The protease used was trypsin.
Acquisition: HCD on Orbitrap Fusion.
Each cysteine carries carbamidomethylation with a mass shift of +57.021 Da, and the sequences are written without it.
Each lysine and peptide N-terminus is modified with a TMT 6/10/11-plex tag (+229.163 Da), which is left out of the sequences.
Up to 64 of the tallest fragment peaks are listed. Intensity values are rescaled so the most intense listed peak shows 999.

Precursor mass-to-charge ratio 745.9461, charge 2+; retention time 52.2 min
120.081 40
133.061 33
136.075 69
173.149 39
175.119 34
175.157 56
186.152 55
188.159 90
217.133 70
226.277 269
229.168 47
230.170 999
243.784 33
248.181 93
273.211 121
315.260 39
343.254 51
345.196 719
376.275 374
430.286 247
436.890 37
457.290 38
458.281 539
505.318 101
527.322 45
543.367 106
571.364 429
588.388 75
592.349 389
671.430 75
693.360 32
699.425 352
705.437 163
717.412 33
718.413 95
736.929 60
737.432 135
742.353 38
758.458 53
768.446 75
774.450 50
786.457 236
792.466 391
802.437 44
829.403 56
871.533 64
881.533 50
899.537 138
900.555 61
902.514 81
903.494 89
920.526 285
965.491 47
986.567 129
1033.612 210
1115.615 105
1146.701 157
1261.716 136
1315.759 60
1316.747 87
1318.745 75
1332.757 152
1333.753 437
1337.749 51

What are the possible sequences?
#1 DLLQSLSEK - firm, 99%

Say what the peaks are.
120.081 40 none
133.061 33 none
136.075 69 none
173.149 39 none
175.119 34 none
175.157 56 none
186.152 55 none
188.159 90 none
217.133 70 none
226.277 269 none
229.168 47 none
230.170 999 tag ion
243.784 33 none
248.181 93 none
273.211 121 none
315.260 39 none
343.254 51 none
345.196 719 b1
376.275 374 y1
430.286 247 a2
436.890 37 none
457.290 38 none
458.281 539 b2
505.318 101 y2
527.322 45 none
543.367 106 a3
571.364 429 b3
588.388 75 none
592.349 389 y3
671.430 75 a4
693.360 32 none
699.425 352 b4
705.437 163 y4
717.412 33 none
718.413 95 none
736.929 60 none
737.432 135 p-NH3(2+)
742.353 38 none
758.458 53 a5
768.446 75 b5-H2O
774.450 50 y5-H2O
786.457 236 b5
792.466 391 y5
802.437 44 none
829.403 56 none
871.533 64 none
881.533 50 b6-H2O
899.537 138 b6
900.555 61 none
902.514 81 y6-H2O
903.494 89 y6-NH3
920.526 285 y6
965.491 47 none
986.567 129 b7
1033.612 210 y7
1115.615 105 b8
1146.701 157 y8
1261.716 136 none
1315.759 60 none
1316.747 87 none
1318.745 75 none
1332.757 152 none
1333.753 437 none
1337.749 51 none

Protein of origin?
Regulator of G-protein signaling 20 (RGS20, O76081), residues 376 to 384.

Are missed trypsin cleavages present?
No site was missed.